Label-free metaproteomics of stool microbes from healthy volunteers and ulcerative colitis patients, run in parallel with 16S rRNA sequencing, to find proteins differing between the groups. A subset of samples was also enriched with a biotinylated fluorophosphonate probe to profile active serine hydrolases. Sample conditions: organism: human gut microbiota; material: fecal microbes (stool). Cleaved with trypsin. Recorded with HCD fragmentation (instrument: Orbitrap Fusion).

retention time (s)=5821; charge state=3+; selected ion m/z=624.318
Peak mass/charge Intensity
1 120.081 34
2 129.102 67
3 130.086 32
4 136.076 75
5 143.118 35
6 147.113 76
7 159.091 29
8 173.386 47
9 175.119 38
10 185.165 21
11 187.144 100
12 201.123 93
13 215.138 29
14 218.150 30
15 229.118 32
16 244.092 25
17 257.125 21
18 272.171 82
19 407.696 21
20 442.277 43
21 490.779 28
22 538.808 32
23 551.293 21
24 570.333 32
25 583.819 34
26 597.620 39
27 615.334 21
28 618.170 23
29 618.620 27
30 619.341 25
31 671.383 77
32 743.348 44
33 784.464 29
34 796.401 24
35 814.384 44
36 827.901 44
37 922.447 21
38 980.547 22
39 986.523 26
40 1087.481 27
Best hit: SFHSGGVAAASDITQGLPR (0.99)
Modified residues: none | Molecular formula: C80H127N25O27 | Cleavages seen: 9 of 18 | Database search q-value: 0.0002
Assigned peaks: 120.081 (immonium F), 175.119 (y(1)+), 272.171 (y(2)+), 407.696 (b(9)++), 442.277 (y(4)+), 570.333 (y(5)+), 671.383 (y(6)+), 743.348 (b(8)+), 784.464 (y(7)+), 814.384 (b(9)+), 986.523 (y(9)+), 1087.481 (b(12)+)